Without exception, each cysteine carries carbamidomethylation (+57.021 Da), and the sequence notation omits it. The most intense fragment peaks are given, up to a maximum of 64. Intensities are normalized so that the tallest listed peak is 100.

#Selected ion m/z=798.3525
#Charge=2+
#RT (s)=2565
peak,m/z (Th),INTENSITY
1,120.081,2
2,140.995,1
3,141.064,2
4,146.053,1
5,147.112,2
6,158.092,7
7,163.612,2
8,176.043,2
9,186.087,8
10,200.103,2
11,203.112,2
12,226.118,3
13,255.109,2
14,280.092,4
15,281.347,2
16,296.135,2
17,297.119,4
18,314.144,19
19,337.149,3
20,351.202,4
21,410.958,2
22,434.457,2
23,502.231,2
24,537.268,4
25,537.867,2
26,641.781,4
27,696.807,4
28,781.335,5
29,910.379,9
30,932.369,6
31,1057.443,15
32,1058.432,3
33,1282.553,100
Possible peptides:
* NAQPQFEEDADGFK	99%
PTMs: none
Molecular formula: C69H98N18O26
Monoisotopic mass: 1594.6900 Da
Precursor error: +0.3 ppm
Share of listed intensity explained: 84%
Bonds covered: 8 of 13
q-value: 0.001
Measured neutral mass: 1594.690 Da
Order not shown by the fragments: N1-A2, P4-Q5, E8-D9, A10-D11, G12-F13
Fragment assignments:
147.112,y1 +K
351.202,y3 +GF
537.268,y5 +AD
781.335,y7 +ED
910.379,y8 +E
1057.443,y9 +F
1282.553,y11 +PQ
641.781,y11^2
186.087,b2 +NA
314.144,b3 +Q
696.807,y12-H2O^2
296.135,b3-H2O
297.119,b3-NH3
158.092,a2
200.103,int. AQ
226.118,int. QP
502.231,int. PQFE
120.081,F immonium

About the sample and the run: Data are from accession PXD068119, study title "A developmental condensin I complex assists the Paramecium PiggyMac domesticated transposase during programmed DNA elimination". Sample from Paramecium tetraurelia. Proximity-labelled proteins separated in gel; plugs destained, reduced (DTT), alkylated (IAA), trypsin digested, ZipTip desalted; nano-LC C18 98-min gradient on Q Exactive Plus, positive mode, Top20 HCD DDA. Proteins were digested with trypsin.